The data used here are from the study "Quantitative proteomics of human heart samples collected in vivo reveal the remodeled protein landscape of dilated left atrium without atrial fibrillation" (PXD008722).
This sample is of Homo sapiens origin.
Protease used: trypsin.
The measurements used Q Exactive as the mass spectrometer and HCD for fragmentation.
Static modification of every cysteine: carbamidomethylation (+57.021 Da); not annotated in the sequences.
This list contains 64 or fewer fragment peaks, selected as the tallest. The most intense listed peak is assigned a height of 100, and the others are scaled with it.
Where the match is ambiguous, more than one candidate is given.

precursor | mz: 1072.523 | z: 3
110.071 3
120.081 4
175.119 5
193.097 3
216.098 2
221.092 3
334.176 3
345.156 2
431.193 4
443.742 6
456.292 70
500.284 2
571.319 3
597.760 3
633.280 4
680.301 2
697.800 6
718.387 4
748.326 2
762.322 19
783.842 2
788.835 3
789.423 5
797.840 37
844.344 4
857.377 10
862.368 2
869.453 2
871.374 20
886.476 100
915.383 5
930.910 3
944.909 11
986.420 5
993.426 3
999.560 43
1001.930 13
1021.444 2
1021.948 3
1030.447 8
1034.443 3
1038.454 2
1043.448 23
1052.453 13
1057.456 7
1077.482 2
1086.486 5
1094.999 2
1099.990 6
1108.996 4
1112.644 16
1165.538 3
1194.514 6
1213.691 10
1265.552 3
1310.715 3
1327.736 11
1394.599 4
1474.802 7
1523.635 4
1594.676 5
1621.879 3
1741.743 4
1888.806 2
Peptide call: GYLEDEHAAAHAEEAFFNTILPAFDPALR (high, 99%)
Mods: none | Calculated mass: 3214.5360 Da | Explained intensity: 92% | Bond coverage: 22 of 28 | Source protein: C->U-editing enzyme APOBEC-2 (APOBEC2, Q9Y235) | Location: 88-116 | Species: Homo sapiens | Precursor neutral mass: 3214.547 Da | Stretches of unproven order: G1-Y2, E4-H7, P26-L28
Peak assignments: 110.07 imm H, 120.08 imm F, 175.12 y1, 193.10 a2, 216.10 internal NT, 221.09 b2, 334.18 b3, 431.19 internal PAFD, 443.74 y8++, 456.29 y4, 500.28 y9++, 571.32 y5, 597.76 b11++, 633.28 b12++, 697.80 b13++, 718.39 y6, 762.32 b14++, 788.84 b15-H2O++, 789.42 y7, 797.84 b15++, 844.34 b7, 862.37 b16-H2O++, 869.45 y8-NH3, 871.37 b16++, 886.48 y8, 915.38 b8, 944.91 b17++, 986.42 b9, 993.43 b18-NH3++, 999.56 y9, 1001.93 b18++, 1043.45 b19-H2O++, 1052.45 b19++, 1057.46 b10, 1099.99 b20-H2O++, 1109.00 b20++, 1112.64 y10, 1165.54 b21++, 1194.51 b11, 1213.69 y11, 1265.55 b12, 1310.72 y12-NH3, 1327.74 y12, 1394.60 b13, 1474.80 y13, 1523.64 b14, 1594.68 b15, 1621.88 y14, 1741.74 b16, 1888.81 b17